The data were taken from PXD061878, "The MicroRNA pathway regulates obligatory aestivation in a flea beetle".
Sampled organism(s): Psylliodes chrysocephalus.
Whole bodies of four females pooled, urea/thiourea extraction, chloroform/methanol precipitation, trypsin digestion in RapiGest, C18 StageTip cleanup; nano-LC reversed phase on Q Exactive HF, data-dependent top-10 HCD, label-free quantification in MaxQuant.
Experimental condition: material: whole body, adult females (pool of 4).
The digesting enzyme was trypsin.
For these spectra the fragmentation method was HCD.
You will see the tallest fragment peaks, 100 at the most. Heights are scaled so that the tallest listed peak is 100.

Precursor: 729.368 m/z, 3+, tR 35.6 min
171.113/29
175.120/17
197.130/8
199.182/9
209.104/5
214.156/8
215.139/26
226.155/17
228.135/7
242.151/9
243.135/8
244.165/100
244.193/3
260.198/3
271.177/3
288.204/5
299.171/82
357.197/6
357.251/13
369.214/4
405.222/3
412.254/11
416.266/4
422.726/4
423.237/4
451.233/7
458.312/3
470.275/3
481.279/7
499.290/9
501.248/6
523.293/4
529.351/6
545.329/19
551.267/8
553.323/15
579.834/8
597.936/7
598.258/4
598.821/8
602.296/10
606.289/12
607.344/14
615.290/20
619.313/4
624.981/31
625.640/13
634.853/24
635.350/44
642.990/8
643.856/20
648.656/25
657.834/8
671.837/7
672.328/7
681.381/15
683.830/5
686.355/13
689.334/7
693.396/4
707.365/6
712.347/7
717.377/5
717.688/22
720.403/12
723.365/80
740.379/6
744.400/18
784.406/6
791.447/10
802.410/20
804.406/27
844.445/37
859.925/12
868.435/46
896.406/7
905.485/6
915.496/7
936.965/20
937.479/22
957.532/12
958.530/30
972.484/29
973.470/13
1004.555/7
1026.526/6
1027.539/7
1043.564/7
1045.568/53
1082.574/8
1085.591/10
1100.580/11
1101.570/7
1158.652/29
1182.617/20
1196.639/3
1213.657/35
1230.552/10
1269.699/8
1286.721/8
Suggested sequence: no peptide assigned
Neutral mass: 2185.082 Da